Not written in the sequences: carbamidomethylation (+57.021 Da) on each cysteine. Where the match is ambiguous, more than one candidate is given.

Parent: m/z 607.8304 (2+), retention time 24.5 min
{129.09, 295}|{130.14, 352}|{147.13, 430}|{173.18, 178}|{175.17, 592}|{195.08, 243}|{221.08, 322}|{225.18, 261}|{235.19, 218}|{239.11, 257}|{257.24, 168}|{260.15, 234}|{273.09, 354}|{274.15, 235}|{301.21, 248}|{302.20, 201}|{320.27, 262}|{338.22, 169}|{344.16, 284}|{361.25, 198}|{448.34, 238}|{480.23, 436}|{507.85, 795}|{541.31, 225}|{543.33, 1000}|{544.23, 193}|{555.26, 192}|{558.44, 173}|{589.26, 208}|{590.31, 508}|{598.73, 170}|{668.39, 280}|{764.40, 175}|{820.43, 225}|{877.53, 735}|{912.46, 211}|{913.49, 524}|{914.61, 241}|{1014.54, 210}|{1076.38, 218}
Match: VTHGCIVSTIK (99%)
Mods: only the fixed ones | Formula: C52H91N15O16S | Precursor error: -2.2 ppm | Intensity explained: 43% | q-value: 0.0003 | Protein: Sarcolemmal membrane-associated protein (SLMAP, Q14BN4) | Position in protein: 116-126
Ions assigned: 507.85 y9 2+; 877.53 y8; 147.13 y1; 130.14 y1-NH3; 129.09 y1-H2O; 344.16 y3-NH3; 668.39 b6; 320.27 b3-H2O; 448.34 y4; 260.15 y2; 820.43 y7; 1014.54 y9; 361.25 y3; 555.26 b5; 173.18 a2; 558.44 y10 2+; 598.73 parent-H2O 2+; 338.22 b3

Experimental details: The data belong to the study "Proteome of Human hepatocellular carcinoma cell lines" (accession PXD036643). Biological source: Homo sapiens. Sample details: run type: fraction series; strain: HCCLM3; material: cultured cells; health: hepatocellular carcinoma; medium: DMEM with 10% fetal bovine serum; extract: whole-cell lysate tryptic peptides, high-pH reversed-phase fractionated; fraction: 4. Protein cleavage by trypsin. Peptides were fragmented with HCD and the spectra were recorded on Q Exactive HF. MS2 resolution: low (0.5 m/z tolerance).